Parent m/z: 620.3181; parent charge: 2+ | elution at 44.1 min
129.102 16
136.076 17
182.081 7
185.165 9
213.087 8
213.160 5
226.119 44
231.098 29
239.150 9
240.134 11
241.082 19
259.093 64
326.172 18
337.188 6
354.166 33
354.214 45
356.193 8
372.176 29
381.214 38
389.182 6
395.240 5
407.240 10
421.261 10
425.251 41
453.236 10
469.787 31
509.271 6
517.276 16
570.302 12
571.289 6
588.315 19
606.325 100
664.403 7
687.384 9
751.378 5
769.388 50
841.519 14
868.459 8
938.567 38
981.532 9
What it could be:
1. EEIVYPQKAY 99%
Chemical formula: C58H86N12O18; Precursor mass error: +2.7 ppm; Cleavages seen: 7 of 9; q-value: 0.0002; Neutral mass: 1238.622 Da; Order not fixed by the main ion series: K8-A9
Fragment annotation: immonium Y 136.076, y_1 182.081, IV-CO internal 185.165, IV internal 213.160, PQ internal 226.119, a_2 231.098, b_2-H2O 241.082, b_2 259.093, b_3-H2O 354.166, PQK internal 354.214, b_3 372.176, y_3 381.214, YPQ internal 389.182, PQKA internal 425.251, b_4-H2O 453.236, y_4 509.271, YPQK internal 517.276, y_5 606.325, y_6 769.388, y_7 868.459, y_8 981.532

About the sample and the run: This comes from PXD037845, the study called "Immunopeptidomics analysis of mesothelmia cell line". In terms of species, the sample is from Homo sapiens. The experiment did not involve protease digestion of the sample. MS used: Orbitrap Fusion.